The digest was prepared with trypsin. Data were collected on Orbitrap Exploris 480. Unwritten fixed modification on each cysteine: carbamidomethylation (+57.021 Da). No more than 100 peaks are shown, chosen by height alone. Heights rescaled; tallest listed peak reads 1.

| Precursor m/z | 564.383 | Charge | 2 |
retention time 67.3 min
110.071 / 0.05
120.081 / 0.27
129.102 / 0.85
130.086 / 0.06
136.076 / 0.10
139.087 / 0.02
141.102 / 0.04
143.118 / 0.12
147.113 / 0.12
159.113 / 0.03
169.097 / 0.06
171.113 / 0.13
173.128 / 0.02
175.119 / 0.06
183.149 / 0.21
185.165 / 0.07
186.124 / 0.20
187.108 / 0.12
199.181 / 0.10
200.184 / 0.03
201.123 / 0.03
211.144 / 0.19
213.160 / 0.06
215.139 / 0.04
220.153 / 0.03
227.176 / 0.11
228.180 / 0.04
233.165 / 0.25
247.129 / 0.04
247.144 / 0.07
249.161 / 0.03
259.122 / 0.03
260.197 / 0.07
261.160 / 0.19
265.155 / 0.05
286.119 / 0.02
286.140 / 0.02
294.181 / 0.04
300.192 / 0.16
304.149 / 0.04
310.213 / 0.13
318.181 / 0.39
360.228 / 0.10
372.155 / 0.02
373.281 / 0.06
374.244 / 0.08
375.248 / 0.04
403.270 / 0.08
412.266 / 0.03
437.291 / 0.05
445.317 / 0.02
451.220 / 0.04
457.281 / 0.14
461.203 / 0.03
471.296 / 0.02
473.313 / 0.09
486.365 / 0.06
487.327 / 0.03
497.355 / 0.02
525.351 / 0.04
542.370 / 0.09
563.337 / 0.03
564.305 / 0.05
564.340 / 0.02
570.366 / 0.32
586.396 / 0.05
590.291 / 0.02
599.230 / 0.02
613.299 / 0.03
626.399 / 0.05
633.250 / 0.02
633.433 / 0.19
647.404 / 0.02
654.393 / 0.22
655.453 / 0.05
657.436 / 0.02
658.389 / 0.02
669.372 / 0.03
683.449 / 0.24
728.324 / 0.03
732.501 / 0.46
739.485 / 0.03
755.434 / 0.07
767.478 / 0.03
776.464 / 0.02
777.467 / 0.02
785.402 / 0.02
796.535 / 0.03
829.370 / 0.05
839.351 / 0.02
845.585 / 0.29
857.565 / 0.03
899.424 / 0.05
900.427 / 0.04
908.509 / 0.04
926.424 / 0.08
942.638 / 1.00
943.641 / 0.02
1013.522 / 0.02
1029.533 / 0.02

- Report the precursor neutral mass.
  Subtract 1.00728 from the m/z and multiply the result by 2: 1126.751 Da.

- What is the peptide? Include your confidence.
  GKPLVFLILK
Estimated confidence: 99%
Other candidates: nothing close

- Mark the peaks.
  120.081,immonium F
129.102,y1-H2O
130.086,y1-NH3
147.113,y1
169.097,b2-NH3
186.124,b2
260.197,y2
310.213,int PLV
360.228,int LVF
373.281,y3
374.244,int FLI
375.248,int FLI isotope
457.281,int PLVF
473.313,int LVFL
486.365,y4
487.327,int FLIL
570.366,int PLVFL
633.433,y5
683.449,int PLVFLI
732.501,y6
845.585,y7
942.638,y8
943.641,y8 isotope

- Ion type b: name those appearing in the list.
  b2.